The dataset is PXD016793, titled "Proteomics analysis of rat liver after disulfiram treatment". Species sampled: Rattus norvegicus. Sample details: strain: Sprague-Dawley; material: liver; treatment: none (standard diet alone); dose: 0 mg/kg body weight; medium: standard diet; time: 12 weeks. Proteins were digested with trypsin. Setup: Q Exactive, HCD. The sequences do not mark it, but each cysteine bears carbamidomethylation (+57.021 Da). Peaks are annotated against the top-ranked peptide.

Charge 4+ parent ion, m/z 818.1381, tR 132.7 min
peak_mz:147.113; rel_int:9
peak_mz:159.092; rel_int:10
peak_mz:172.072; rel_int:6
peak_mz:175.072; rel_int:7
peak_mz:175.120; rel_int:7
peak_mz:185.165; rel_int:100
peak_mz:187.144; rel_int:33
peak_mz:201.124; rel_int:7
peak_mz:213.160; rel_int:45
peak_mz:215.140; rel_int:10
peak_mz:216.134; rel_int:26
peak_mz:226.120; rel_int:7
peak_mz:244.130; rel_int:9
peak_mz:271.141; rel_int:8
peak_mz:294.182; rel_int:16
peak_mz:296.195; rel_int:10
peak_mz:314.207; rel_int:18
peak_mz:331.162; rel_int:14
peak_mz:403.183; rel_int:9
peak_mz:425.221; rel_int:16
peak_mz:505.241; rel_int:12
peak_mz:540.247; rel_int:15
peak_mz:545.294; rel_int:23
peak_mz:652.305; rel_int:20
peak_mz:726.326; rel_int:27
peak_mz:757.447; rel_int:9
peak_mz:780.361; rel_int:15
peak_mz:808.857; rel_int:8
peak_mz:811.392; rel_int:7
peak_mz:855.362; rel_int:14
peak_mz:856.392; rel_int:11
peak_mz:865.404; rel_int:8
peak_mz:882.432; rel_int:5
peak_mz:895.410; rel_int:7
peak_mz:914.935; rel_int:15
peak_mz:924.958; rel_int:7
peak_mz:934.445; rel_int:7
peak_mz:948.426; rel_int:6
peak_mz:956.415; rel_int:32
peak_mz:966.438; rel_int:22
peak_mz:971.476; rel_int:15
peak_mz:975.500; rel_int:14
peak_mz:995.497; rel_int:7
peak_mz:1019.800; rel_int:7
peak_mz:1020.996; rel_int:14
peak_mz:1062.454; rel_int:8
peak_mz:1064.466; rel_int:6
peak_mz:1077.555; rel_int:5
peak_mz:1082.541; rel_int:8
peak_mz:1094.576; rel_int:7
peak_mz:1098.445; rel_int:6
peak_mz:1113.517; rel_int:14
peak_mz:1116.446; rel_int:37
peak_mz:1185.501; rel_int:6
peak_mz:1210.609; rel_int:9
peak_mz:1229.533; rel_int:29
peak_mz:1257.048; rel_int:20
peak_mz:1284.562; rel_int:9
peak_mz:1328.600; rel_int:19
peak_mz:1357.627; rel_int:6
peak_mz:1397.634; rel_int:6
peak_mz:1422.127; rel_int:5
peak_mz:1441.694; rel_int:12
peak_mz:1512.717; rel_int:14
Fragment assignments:
147.113  y1+
294.182  y2+
425.221  y3+
540.247  y4+
726.326  y5+
855.362  y6+
956.415  y7+
1116.446  y8+
1229.533  y9+
1328.600  y10+
1441.694  y11+
1512.717  y12+
1062.454  y18++
1257.048  y21++
1422.127  y24++
948.426  y24+++
1019.800  y26+++
213.160  b2+
314.207  b3+
757.447  b7+
914.935  b17++
971.476  b18++
1020.996  b19++
1077.555  b20++
1098.445  y8-H2O+
296.195  b3-H2O+
185.165  a2+
187.144  int TI-CO
201.124  int VT
215.140  int TI
216.134  int SK
244.130  int KD
331.162  int SKD
159.092  imm. W
Proposed sequence: LVTISKDPYEACDGAHALVICTEWDMFK - 99%
Elemental formula: C145H221N35O45S3
Monoisotopic mass: 3268.5243 Da
Protein: UDP-glucose 6-dehydrogenase (Ugdh, O70199)
Organism: Rattus norvegicus
Precursor neutral mass: 3268.523 Da
Residues whose order the peaks leave open: L1-V2, S5-D7, P8-E10, A11-H16